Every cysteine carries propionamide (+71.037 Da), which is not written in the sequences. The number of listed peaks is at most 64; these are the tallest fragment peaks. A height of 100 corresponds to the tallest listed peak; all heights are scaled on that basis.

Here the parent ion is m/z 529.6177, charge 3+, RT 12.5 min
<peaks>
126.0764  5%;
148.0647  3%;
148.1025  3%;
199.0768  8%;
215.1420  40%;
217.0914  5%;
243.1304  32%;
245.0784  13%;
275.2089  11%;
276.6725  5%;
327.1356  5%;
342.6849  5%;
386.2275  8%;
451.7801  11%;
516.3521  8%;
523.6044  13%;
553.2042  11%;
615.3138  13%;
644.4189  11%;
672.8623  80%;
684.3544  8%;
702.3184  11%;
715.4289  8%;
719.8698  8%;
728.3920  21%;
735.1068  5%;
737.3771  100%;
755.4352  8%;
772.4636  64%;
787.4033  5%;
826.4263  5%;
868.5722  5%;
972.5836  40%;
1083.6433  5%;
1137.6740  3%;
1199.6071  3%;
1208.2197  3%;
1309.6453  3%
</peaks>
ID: IEDEQSLGAQLQKK
Probability correct: 99%
Other candidates: none found
Mods: none
Elemental formula: C67H115N19O25
Error: +0.1 ppm
Cleavages seen: 7 of 13
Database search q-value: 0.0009
Neutral mass: 1585.831 Da
Residues whose order the peaks leave open: D3-Q5, S6-L7, G8-A9, L11-Q12
Fragment annotation: [(215.1420, "a2"), (243.1304, "b2"), (245.0784, "int. ED"), (275.2089, "y2"), (516.3521, "y4"), (523.6044, "precursor-H2O+++"), (644.4189, "y5"), (672.8623, "y12++"), (737.3771, "y13++"), (755.4352, "y7-NH3"), (772.4636, "y7"), (972.5836, "y9")]

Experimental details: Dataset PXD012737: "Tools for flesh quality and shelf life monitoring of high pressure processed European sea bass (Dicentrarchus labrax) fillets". Sample from Dicentrarchus labrax. Experimental condition: run type: pooled QC. Digested with trypsin. Instrument: TripleTOF 5600.